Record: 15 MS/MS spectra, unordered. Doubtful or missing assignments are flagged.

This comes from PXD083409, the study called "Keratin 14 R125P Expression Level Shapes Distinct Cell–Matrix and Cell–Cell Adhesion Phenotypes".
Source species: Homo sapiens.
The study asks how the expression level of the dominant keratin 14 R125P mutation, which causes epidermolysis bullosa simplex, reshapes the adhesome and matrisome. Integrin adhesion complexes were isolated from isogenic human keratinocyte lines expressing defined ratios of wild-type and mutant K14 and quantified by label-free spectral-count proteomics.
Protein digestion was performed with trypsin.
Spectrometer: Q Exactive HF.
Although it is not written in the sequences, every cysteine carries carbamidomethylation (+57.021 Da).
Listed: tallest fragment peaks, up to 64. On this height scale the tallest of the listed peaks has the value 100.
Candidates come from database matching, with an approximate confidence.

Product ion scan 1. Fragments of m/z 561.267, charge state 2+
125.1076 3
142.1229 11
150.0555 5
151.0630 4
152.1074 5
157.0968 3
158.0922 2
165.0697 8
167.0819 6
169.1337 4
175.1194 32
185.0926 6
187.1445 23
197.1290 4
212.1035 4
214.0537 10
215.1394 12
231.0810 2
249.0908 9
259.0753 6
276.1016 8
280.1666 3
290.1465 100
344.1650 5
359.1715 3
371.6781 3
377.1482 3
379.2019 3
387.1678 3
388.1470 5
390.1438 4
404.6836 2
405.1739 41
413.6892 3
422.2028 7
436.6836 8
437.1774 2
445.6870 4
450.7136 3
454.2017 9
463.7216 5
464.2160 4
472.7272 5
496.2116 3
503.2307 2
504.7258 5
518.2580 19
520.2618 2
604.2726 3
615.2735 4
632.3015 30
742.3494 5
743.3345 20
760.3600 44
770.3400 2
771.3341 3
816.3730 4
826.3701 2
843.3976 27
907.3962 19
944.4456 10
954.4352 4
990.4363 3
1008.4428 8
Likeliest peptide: ITM(+15.99)QNLN(+0.98)DR
Match probability: 0.50
Next best: LTM(+15.99)QNLN(+0.98)DR, probability 0.50
Explained peaks (top candidate): 158.0922 -> y1-17; 175.1194 -> y1; 187.1445 -> a2; 197.1290 -> b2-18; 215.1394 -> b2; 231.0810 -> TM(+15.99)-18 internal; 249.0908 -> TM(+15.99) internal; 276.1016 -> M(+15.99)Q internal; 290.1465 -> y2; 344.1650 -> b3-18; 371.6781 -> y6-18(2+); 377.1482 -> TM(+15.99)Q internal; 388.1470 -> y3-17; 390.1438 -> M(+15.99)QN internal; 405.1739 -> y3; 422.2028 -> y7-64(2+); 445.6870 -> y7-17(2+); 454.2017 -> y7(2+); 472.7272 -> y8-64(2+); 496.2116 -> y8-17(2+); 503.2307 -> M(+15.99)QNL internal; 504.7258 -> y8(2+); 518.2580 -> y4; 604.2726 -> b5; 615.2735 -> y5-17; 632.3015 -> y5; 742.3494 -> y6-18; 743.3345 -> y6-17; 760.3600 -> y6; 843.3976 -> y7-64; 907.3962 -> y7; 944.4456 -> y8-64; 990.4363 -> y8-18; 1008.4428 -> y8

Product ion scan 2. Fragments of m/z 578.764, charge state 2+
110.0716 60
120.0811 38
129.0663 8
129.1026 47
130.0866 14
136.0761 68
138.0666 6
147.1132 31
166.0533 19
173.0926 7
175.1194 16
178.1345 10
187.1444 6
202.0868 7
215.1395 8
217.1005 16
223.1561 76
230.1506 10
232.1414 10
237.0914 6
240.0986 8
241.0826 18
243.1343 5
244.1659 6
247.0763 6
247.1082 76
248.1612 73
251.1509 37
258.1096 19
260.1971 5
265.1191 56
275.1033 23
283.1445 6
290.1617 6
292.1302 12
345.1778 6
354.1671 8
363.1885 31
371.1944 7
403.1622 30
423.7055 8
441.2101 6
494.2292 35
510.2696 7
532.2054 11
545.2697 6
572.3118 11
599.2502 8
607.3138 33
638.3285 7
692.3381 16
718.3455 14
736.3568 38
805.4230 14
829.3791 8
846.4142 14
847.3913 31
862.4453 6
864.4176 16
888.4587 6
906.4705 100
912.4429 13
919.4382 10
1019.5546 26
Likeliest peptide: EYQELMN(+0.98)TK
Match probability: 0.99
Next best: none close
Calculated mass: 1155.5118 Da; Residues whose order the peaks leave open: E1-Y2
Explained peaks: 129.1026 -> y1-18; 130.0866 -> y1-17; 136.0761 -> imm Y; 147.1132 -> y1; 215.1395 -> EL-28 internal; 230.1506 -> y2-18; 240.0986 -> QE-18 internal; 243.1343 -> EL internal; 247.0763 -> MN(+0.98) internal; 248.1612 -> y2; 258.1096 -> QE internal; 265.1191 -> a2; 275.1033 -> b2-18; 292.1302 -> YQ internal; 345.1778 -> y3-18; 363.1885 -> y3; 371.1944 -> QEL internal; 403.1622 -> b3-18; 423.7055 -> y7-18(2+); 494.2292 -> y4; 532.2054 -> b4-18; 607.3138 -> y5; 718.3455 -> y6-18; 736.3568 -> y6; 847.3913 -> y7-17; 864.4176 -> y7

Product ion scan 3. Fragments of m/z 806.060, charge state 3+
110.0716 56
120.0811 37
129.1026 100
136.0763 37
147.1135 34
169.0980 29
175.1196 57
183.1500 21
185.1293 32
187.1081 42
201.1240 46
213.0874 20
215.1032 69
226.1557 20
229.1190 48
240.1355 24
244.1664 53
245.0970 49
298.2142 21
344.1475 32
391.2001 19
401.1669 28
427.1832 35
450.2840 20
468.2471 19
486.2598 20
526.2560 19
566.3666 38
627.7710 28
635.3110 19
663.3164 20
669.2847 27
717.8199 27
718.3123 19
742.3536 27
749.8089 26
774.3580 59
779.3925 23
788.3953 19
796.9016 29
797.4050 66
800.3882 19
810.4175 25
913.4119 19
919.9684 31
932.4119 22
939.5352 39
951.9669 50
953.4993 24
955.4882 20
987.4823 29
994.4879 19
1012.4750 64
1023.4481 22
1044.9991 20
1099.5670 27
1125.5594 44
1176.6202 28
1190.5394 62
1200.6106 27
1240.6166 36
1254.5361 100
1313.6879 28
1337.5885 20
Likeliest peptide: VDIDAPDVDVHGPDW(+15.99)HLKM(+15.99)PK
Match probability: 0.30
Next best: VDIDAPDVDVHGPDWH(+15.99)LKM(+15.99)PK, probability 0.05
Explained peaks (top candidate): 110.0716 -> imm H; 129.1026 -> y1-18; 147.1135 -> y1; 187.1081 -> a2; 215.1032 -> b2; 226.1557 -> y2-18; 244.1664 -> y2; 344.1475 -> DID internal; 391.2001 -> y3; 427.1832 -> PDVD internal; 486.2598 -> y7(2+); 526.2560 -> PDVDV internal; 663.3164 -> PDVDVH internal; 800.3882 -> precursor-17(3+); 919.9684 -> y16-64(2+); 951.9669 -> y16(2+); 955.4882 -> y17-64(2+); 987.4823 -> y17(2+); 1044.9991 -> y18(2+); 1176.6202 -> y10-64; 1240.6166 -> y10

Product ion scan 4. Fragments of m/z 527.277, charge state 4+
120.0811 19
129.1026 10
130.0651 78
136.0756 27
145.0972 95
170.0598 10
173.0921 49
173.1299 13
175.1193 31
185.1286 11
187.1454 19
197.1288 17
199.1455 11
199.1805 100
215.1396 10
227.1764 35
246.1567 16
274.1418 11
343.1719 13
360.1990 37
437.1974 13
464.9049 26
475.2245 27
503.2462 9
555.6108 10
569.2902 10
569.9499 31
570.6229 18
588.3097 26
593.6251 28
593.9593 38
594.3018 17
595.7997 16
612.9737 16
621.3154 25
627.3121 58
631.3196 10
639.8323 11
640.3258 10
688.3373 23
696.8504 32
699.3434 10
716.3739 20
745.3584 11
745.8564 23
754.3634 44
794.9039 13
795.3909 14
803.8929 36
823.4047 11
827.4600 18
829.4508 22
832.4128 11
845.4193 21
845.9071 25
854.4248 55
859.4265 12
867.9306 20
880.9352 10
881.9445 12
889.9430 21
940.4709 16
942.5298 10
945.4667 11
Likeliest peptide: no reliable match

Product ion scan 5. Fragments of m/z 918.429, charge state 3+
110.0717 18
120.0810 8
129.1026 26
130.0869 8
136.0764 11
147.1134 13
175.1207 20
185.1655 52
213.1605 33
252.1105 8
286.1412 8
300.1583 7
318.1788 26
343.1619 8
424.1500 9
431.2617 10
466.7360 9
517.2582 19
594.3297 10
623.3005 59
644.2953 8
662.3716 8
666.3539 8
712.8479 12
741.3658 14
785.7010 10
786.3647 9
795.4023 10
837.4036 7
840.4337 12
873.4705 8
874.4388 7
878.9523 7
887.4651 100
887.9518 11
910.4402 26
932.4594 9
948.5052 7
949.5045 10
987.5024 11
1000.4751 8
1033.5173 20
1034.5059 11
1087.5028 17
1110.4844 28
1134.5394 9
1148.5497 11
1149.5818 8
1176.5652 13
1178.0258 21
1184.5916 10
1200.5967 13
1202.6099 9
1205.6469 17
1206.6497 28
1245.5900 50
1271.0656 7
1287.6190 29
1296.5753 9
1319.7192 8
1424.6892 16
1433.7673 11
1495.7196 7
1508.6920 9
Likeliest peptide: VLADPSDDTKGFFDPN(+0.98)THENLTYR
Match probability: 0.90
Next best: none close
Calculated mass: 2752.2617 Da; Residues whose order the peaks leave open: V1-L2, A3-D4, P5-D14, N20-Y23
Explained peaks: 110.0717 -> imm H; 120.0810 -> imm F; 136.0764 -> imm Y; 175.1207 -> y1; 185.1655 -> a2; 213.1605 -> b2; 300.1583 -> LAD internal; 466.7360 -> y7(2+); 517.2582 -> y8(2+); 623.3005 -> y10(2+); 644.2953 -> PSDDTK internal; 666.3539 -> y5; 795.4023 -> y6; 932.4594 -> y7; 1033.5173 -> y8; 1148.5497 -> y9; 1178.0258 -> y20(2+); 1245.5900 -> y10; 1271.0656 -> y22(2+); 1508.6920 -> b14

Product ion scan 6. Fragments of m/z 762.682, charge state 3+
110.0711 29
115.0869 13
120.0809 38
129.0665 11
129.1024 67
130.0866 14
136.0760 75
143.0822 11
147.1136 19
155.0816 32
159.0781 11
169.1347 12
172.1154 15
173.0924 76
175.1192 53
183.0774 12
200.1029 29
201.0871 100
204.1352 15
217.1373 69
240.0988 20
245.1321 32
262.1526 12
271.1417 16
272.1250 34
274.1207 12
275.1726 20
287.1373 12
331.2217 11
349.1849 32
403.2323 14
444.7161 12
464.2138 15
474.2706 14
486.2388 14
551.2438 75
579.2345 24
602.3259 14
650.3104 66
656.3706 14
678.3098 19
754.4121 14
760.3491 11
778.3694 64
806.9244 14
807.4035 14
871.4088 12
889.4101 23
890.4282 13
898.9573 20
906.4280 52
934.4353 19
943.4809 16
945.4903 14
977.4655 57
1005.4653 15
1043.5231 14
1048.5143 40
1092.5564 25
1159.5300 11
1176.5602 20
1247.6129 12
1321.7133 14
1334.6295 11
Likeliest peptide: MLSTAYEQS(+27.99)AQAAQQVSDSSR
Match probability: 0.40
Next best: MLS(+27.99)TAYEQSAQAAQQVSDSSR, probability 0.25; MLST(+27.99)AYEQSAQAAQQVSDSSR, probability 0.05
Explained peaks (top candidate): 115.0869 -> AA-28 internal; 136.0760 -> imm Y; 143.0822 -> AA internal; 155.0816 -> TA-18 internal; 173.0924 -> TA internal; 175.1192 -> y1; 200.1029 -> AQ internal; 217.1373 -> a2; 245.1321 -> b2; 262.1526 -> y2; 271.1417 -> AQA internal; 349.1849 -> y3; 444.7161 -> y8-18(2+); 464.2138 -> y4; 486.2388 -> b5-18; 551.2438 -> y5; 650.3104 -> y6; 778.3694 -> y7; 889.4101 -> y8-17; 906.4280 -> y8; 977.4655 -> y9; 1159.5300 -> y11-17; 1176.5602 -> y11

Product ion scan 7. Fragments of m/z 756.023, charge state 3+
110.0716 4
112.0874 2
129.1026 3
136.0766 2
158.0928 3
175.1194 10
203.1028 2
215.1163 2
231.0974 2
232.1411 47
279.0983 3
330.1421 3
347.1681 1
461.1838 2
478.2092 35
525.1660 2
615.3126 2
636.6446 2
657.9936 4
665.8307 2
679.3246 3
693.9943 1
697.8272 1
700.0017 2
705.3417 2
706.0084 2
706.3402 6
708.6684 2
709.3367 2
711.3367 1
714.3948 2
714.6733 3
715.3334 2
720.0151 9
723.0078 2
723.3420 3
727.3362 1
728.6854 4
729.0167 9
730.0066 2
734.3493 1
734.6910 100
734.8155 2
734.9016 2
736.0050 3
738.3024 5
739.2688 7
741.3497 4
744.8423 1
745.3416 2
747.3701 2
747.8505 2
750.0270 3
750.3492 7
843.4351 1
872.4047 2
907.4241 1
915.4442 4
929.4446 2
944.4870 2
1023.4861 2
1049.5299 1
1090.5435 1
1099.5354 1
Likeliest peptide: TEELNREVAGHTEQLQM(+15.99)SR and a sodium ion in place of a proton (+21.982 Da), position not fixed by the fragments
Match probability: 0.40
Next best: none close
Explained peaks: 110.0716 -> imm H; 112.0874 -> imm R-17; 158.0928 -> y1-17; 175.1194 -> y1; 203.1028 -> a2; 231.0974 -> b2; 665.8307 -> y12-64(2+); 679.3246 -> y17(3+); 697.8272 -> y12(2+); 714.3948 -> y6-64; 734.6910 -> precursor-64(3+); 744.8423 -> b13(2+); 745.3416 -> b13(2+) M+1; 750.0270 -> precursor-18(3+); 750.3492 -> precursor-17(3+); 872.4047 -> b7; 929.4446 -> b16(2+); 1099.5354 -> b10

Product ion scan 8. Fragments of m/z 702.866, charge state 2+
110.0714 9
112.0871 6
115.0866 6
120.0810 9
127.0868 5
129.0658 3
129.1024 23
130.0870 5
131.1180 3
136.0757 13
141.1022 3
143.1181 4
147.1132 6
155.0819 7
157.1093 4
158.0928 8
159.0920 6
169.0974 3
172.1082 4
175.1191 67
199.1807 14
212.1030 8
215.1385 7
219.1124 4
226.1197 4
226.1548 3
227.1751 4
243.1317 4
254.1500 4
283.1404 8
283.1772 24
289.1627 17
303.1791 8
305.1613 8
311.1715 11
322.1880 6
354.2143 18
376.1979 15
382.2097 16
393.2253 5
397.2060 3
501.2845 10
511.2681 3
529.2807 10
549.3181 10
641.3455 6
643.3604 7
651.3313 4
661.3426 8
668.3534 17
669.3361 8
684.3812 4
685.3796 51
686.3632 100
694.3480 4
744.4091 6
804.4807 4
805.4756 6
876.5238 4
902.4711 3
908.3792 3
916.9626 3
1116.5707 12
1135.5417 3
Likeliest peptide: LREFDLQVDNR
Match probability: 0.99
Next best: none close
Calculated mass: 1403.7157 Da; Residues whose order the peaks leave open: L1-R2, E3-D5, L6-Q7, V8-D9
Explained peaks: 112.0871 -> imm R-17; 120.0810 -> imm F; 157.1093 -> y1-18; 158.0928 -> y1-17; 175.1191 -> y1; 289.1627 -> y2; 382.2097 -> b3-17; 529.2807 -> b4-17; 694.3480 -> precursor-17(2+); 744.4091 -> y6; 902.4711 -> b7; 1116.5707 -> b9; 1135.5417 -> y9

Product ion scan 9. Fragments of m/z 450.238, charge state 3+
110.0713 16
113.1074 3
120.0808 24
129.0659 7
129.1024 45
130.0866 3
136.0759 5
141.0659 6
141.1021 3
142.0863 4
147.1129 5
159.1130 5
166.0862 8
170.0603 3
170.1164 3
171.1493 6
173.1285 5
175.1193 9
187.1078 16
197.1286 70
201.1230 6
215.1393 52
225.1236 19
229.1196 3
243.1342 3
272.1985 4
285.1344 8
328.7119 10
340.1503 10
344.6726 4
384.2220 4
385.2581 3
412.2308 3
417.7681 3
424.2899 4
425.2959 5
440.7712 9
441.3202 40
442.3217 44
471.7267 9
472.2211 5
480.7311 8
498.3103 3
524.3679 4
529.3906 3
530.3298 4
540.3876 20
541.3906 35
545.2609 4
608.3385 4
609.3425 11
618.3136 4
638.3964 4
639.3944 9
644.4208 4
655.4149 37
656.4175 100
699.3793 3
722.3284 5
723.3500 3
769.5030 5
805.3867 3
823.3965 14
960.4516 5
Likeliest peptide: LKFHTSRPESF
Match probability: 0.65
Next best: none close
Explained peaks: 110.0713 -> imm H; 120.0808 -> imm F; 166.0862 -> y1; 471.7267 -> y8-18(2+); 472.2211 -> y8-17(2+); 480.7311 -> y8(2+); 545.2609 -> y9-18(2+); 618.3136 -> y10(2+); 805.3867 -> y7-18; 823.3965 -> y7; 960.4516 -> y8

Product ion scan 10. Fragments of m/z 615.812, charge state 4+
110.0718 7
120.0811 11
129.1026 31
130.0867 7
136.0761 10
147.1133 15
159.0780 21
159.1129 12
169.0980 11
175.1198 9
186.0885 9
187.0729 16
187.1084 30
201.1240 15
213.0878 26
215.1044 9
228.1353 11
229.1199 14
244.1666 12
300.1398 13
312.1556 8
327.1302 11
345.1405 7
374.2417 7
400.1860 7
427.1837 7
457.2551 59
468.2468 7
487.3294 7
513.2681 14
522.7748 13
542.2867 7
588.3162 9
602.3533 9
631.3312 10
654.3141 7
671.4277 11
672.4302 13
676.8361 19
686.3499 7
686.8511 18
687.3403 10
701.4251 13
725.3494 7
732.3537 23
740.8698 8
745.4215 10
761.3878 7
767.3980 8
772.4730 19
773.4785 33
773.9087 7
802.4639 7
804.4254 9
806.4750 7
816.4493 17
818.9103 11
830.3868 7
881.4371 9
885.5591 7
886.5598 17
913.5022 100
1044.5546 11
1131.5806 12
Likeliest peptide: M(+15.99)PEMHFKAPKISMPDVDLNLK via the M+3 peak
Match probability: 0.40
Next best: MPEM(+15.99)HFKAPKISMPDVDLNLK via the M+3 peak, probability 0.35; MPEMH(+15.99)FKAPKISMPDVDLNLK via the M+3 peak, probability 0.05
Explained peaks (top candidate): 110.0718 -> imm H; 120.0811 -> imm F; 129.1026 -> y1-18; 130.0867 -> y1-17; 147.1133 -> y1; 244.1666 -> y4(2+); 312.1556 -> PDV internal; 374.2417 -> y3; 427.1837 -> PDVD internal; 457.2551 -> y8(2+); 487.3294 -> y4; 522.7748 -> y9(2+); 602.3533 -> y5; 654.3141 -> PDVDLN internal; 701.4251 -> y6; 816.4493 -> y7; 913.5022 -> y8; 1131.5806 -> y10

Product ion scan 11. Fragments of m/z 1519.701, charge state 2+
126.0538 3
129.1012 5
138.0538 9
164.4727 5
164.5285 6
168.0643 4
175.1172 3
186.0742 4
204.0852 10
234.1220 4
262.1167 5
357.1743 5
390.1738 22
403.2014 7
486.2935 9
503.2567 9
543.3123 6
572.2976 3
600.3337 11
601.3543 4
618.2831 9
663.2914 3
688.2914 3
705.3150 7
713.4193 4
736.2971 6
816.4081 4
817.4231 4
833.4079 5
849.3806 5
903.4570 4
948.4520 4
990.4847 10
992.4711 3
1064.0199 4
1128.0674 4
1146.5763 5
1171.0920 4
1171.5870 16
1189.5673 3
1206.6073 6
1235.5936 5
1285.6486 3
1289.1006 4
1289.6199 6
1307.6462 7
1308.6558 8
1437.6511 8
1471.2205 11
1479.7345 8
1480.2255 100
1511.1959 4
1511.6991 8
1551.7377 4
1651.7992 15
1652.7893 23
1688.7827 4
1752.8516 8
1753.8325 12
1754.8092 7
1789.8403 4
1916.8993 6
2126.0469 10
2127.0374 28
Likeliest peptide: ALYDAELSQMQTHISDTSVVLSMDNNR
Match probability: 0.90
Next best: none close
Calculated mass: 3037.4121 Da; Residues whose order the peaks leave open: A1-E6, L7-M10, Q11-I14, T17-V19, S22-D24
Explained peaks: 175.1172 -> y1; 403.2014 -> y3; 663.2914 -> b6; 736.2971 -> y6; 849.3806 -> y7; 948.4520 -> y8; 1235.5936 -> y11; 1437.6511 -> y13; 1511.1959 -> precursor-17(2+); 1511.6991 -> precursor-17(2+) M+1; 1688.7827 -> b15; 1916.8993 -> y17

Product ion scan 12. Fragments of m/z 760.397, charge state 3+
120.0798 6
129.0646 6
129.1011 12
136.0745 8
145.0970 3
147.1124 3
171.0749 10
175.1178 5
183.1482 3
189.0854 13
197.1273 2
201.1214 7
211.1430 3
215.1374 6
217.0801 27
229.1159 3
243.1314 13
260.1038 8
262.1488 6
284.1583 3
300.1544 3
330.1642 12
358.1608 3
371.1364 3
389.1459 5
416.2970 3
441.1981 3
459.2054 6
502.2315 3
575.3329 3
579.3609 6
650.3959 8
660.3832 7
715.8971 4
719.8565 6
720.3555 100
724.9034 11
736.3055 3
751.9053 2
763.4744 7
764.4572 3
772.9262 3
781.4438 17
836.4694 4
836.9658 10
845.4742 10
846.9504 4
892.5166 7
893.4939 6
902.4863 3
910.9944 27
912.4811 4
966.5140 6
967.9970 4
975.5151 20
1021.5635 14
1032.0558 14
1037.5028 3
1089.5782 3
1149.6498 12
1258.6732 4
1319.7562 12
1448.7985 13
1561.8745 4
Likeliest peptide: TDLEMQIEGLKEELAYLRK
Match probability: 0.65
Next best: TDLEMQIEGLKEELAYLK(+27.99)K, probability 0.20
Explained peaks (top candidate): 129.1011 -> y1-18; 136.0745 -> imm Y; 147.1124 -> y1; 189.0854 -> a2; 201.1214 -> DL-28 internal; 215.1374 -> LE-28 internal; 217.0801 -> b2; 229.1159 -> DL internal; 243.1314 -> LE internal; 260.1038 -> MQ internal; 300.1544 -> IEG internal; 330.1642 -> b3; 358.1608 -> DLE internal; 371.1364 -> EMQ-18 internal; 389.1459 -> EMQ internal; 416.2970 -> y3; 441.1981 -> b4-18; 459.2054 -> b4; 502.2315 -> LEMQ internal; 575.3329 -> y9(2+); 579.3609 -> y4; 650.3959 -> y5; 660.3832 -> y11(2+); 715.8971 -> y12-18(2+); 724.9034 -> y12(2+); 763.4744 -> y6; 772.9262 -> y13-17(2+); 781.4438 -> y13(2+); 836.4694 -> y14-18(2+); 836.9658 -> y14-17(2+); 845.4742 -> y14(2+); 892.5166 -> y7; 902.4863 -> y15-17(2+); 910.9944 -> y15(2+); 966.5140 -> y16-18(2+); 975.5151 -> y16(2+); 1021.5635 -> y8; 1032.0558 -> y17(2+); 1089.5782 -> y18(2+); 1149.6498 -> y9; 1319.7562 -> y11; 1448.7985 -> y12; 1561.8745 -> y13

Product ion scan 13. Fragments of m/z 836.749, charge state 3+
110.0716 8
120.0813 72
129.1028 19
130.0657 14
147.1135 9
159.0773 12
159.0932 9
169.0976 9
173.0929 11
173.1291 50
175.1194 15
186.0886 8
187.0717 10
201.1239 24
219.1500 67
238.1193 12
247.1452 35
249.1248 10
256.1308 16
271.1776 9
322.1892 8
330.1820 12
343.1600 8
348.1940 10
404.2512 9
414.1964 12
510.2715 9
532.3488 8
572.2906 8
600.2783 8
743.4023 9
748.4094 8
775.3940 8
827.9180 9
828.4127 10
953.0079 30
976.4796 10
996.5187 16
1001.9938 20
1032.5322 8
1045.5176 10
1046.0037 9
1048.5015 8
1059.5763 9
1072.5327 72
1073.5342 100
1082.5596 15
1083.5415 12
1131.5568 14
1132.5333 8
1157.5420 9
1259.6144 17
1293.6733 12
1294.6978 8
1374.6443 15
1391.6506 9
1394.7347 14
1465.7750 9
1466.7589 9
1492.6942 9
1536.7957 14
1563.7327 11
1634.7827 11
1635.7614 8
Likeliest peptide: VFTASPASIAATSFS(+79.97)EDTLKKEK
Match probability: 0.55
Next best: VFTASPASIAATSFSEDT(+79.97)LKKEK, probability 0.40
Explained peaks (top candidate): 120.0813 -> imm F; 129.1028 -> y1-18; 130.0657 -> y2-17(2+); 147.1135 -> y1; 159.0773 -> AS internal; 169.0976 -> PA internal; 173.0929 -> TA internal; 173.1291 -> SI-28 internal; 201.1239 -> SI internal; 219.1500 -> a2; 238.1193 -> ASP-18 internal; 247.1452 -> b2; 249.1248 -> FT internal; 256.1308 -> ASP internal; 330.1820 -> b3-18; 343.1600 -> SPAS internal; 348.1940 -> b3; 404.2512 -> y3; 532.3488 -> y4; 953.0079 -> y18-98(2+); 996.5187 -> y19-98(2+); 1001.9938 -> y18(2+); 1045.5176 -> y19(2+); 1059.5763 -> y9-98; 1072.5327 -> y20-17(2+); 1082.5596 -> y21-98(2+); 1131.5568 -> y21(2+); 1157.5420 -> y9; 1293.6733 -> y11-98; 1374.6443 -> y11-17; 1391.6506 -> y11; 1394.7347 -> y12-98; 1465.7750 -> y13-98; 1492.6942 -> y12; 1536.7957 -> y14-98; 1563.7327 -> y13; 1634.7827 -> y14

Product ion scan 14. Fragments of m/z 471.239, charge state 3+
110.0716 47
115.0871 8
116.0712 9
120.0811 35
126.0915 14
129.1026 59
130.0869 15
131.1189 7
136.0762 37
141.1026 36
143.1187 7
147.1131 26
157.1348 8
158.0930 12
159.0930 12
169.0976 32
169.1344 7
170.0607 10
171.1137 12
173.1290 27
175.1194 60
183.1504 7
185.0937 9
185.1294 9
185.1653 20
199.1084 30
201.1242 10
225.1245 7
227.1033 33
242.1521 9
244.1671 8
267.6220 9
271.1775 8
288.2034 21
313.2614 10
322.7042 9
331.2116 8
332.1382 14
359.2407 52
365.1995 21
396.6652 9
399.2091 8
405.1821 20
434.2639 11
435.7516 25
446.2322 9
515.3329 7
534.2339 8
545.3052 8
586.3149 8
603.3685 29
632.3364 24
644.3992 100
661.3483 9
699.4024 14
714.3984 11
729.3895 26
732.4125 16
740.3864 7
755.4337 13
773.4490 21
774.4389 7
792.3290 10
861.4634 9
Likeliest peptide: (+42.01)-KNHEEEMLALR
Match probability: 0.55
Next best: none close
Explained peaks: 110.0716 -> imm H; 143.1187 -> a1; 158.0930 -> y1-17; 171.1137 -> b1; 175.1194 -> y1; 267.6220 -> b4-17(2+); 271.1775 -> y2-17; 288.2034 -> y2; 332.1382 -> b5-17(2+); 359.2407 -> y3; 396.6652 -> b6-17(2+); 405.1821 -> b6(2+); 534.2339 -> b4-17; 603.3685 -> y5; 714.3984 -> y6-18; 732.4125 -> y6; 792.3290 -> b6-17; 861.4634 -> y7

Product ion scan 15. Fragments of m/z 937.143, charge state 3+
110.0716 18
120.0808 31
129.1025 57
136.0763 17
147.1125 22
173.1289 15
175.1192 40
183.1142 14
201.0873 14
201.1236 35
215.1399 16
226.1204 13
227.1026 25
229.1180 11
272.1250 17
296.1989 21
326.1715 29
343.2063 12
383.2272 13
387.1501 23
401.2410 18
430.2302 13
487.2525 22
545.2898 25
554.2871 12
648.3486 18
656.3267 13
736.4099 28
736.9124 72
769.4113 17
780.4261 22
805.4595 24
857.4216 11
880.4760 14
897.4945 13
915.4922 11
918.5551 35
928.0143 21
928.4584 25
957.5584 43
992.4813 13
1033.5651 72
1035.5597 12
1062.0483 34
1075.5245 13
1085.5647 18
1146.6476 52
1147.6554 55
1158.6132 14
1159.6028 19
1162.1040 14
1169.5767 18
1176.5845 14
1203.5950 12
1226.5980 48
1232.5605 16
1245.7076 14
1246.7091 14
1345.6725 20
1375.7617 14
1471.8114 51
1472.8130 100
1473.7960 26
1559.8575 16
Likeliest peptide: GDVDVSLPKVESDLKGPEVDIEGPEGK via the M+1 peak
Match probability: 0.90
Next best: none close
Calculated mass: 2807.4076 Da; Residues whose order the peaks leave open: G1-V3, S6-L7, P8-K15, P17-E22, P24-G26
Explained peaks: 129.1025 -> y1-18; 147.1125 -> y1; 272.1250 -> b3; 387.1501 -> b4; 430.2302 -> y4; 487.2525 -> y5; 1062.0483 -> y20(2+); 1162.1040 -> y22(2+); 1169.5767 -> y11; 1226.5980 -> y12